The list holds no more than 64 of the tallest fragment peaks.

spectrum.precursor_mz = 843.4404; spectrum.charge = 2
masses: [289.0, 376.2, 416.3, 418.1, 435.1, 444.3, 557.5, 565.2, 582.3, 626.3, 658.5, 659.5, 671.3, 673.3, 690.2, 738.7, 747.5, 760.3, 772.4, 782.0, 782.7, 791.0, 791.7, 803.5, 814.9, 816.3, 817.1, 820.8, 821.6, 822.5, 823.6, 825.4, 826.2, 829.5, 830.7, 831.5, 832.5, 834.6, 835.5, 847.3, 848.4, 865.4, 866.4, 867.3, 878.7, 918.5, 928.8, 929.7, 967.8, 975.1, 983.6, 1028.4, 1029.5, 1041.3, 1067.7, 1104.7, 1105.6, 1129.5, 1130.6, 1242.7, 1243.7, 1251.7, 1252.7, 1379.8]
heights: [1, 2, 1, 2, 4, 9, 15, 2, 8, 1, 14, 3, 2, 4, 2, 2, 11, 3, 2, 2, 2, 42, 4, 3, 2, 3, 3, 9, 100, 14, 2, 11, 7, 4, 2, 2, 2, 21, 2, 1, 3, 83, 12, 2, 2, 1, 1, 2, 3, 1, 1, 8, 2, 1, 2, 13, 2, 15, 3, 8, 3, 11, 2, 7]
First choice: [TMT6plex]-TIITYPWFQNSS - 0.99
Modified residues: a TMT 6/10/11-plex tag on the N-terminus; Formula: C77[13C]4H117N16[15N]O22; Precursor mass error: -0.1 ppm; Backbone bonds with an ion: 8 of 11; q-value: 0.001; Observed mass: 1684.866 Da; Order not fixed by the main ion series: T1-I2, N10-S12
Annotated peaks: y4 (435.1), b2 (444.3), b3 (557.5), y5 (582.3), b4 (658.5), b4 iso1 (659.5), b5-H2O (803.5), b5 (821.6), b5 iso1 (822.5), p-H2O++ (834.6), y7-NH3 (848.4), y7 (865.4), y7 iso1 (866.4), b6 (918.5), y8 (1028.4), y8 iso1 (1029.5), b7 (1104.7), b7 iso1 (1105.6), y9 (1129.5), y9 iso1 (1130.6), y10 (1242.7), y10 iso1 (1243.7), b8 (1251.7), b8 iso1 (1252.7), b9 (1379.8)

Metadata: The sample was prepared from Homo sapiens. Enzymatic digestion was performed using trypsin. Instrument: Orbitrap Fusion, CID. Fragments were measured at unit resolution, so match them within 0.5 m/z.